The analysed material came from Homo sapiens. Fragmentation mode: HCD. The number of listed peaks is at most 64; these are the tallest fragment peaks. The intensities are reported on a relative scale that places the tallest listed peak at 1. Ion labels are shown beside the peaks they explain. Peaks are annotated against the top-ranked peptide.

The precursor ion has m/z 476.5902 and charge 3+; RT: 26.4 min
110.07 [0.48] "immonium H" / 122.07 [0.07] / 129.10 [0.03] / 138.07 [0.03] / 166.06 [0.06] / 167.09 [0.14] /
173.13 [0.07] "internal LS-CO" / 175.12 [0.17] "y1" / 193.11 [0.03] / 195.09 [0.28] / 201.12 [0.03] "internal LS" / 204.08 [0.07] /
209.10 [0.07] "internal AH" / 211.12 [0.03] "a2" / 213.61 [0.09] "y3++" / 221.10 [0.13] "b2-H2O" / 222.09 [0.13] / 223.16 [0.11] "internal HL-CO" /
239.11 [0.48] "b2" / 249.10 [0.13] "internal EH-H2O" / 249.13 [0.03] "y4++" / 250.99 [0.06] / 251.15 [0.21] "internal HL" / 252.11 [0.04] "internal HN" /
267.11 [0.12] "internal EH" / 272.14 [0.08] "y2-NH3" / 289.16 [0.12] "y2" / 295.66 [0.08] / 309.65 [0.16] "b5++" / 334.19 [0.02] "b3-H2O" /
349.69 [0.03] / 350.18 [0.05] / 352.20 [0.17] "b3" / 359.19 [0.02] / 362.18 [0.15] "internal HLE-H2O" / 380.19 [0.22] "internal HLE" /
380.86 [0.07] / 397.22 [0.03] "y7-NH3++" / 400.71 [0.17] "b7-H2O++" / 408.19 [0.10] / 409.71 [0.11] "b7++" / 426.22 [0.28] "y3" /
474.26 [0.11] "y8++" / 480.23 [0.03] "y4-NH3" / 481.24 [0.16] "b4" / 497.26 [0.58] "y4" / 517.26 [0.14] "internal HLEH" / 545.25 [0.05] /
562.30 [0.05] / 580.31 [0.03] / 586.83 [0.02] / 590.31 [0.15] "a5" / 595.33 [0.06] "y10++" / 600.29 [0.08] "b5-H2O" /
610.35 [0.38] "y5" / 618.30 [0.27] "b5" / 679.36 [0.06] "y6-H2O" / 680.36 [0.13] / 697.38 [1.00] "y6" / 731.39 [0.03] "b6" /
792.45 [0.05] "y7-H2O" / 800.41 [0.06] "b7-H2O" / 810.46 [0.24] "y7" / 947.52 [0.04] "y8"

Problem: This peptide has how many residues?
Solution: The peptide has 12 residues.

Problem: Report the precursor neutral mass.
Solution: Result 1426.749 Da; calc: (m/z − 1.00728) × 3.

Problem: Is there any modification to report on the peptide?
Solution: The answer is no.

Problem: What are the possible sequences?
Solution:
1. THLEHLSLAHNR, 99%

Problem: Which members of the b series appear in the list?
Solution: b2, b3, b4, b5, b6 and b7.